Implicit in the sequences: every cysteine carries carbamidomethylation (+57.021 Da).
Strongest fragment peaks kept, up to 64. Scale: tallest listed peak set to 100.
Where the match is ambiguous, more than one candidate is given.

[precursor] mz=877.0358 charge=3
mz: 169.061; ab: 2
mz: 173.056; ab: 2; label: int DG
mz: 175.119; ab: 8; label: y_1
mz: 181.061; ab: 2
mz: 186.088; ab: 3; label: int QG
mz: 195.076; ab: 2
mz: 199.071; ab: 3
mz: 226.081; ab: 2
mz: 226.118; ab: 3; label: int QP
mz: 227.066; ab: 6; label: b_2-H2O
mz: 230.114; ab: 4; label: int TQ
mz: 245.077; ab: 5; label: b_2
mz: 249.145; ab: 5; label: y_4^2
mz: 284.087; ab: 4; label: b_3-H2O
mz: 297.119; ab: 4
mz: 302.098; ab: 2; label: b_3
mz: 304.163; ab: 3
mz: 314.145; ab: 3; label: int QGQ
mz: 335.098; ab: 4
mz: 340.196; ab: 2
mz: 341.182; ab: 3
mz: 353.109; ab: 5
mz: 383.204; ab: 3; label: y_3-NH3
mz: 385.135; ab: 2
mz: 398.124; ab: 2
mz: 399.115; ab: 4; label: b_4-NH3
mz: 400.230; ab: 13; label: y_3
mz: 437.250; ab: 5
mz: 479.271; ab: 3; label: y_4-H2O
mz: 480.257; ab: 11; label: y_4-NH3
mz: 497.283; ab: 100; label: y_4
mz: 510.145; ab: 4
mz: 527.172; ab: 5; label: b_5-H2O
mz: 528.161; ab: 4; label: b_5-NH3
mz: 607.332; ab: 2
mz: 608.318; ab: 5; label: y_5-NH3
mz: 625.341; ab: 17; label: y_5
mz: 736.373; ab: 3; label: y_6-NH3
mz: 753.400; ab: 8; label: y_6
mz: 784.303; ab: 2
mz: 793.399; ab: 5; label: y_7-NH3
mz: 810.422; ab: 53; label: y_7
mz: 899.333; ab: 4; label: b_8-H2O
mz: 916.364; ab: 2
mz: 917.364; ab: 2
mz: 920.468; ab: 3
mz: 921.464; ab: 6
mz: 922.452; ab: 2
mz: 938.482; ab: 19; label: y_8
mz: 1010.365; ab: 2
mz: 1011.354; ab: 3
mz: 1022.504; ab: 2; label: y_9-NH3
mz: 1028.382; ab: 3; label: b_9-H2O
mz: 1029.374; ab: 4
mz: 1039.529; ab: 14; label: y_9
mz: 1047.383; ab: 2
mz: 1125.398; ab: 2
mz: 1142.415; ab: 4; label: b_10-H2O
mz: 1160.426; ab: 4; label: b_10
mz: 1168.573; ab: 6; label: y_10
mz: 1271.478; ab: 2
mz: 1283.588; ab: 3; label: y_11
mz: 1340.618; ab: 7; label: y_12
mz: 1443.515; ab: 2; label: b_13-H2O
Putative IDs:
#1 EDGNEEDKENQ[Deamidated]GDETQGQQPPQR (prob. 50%)
#2 EDGNEEDKENQGDETQGQQPPQR as its M+1 isotope (prob. 35%)
#3 EDGNEEDKEN[Deamidated]QGDETQGQQPPQR (prob. 10%)

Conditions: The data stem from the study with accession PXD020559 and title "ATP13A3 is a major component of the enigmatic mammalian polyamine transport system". The origin of the sample is Cricetulus griseus. Sample details: strain: CHO cells; material: cells; extract: membrane fraction. Proteins were cut into peptides with trypsin. Instrument = Q Exactive HF. These are deconvoluted peaks, so an ion of higher charge, the precursor included, can appear at its 1+ m/z.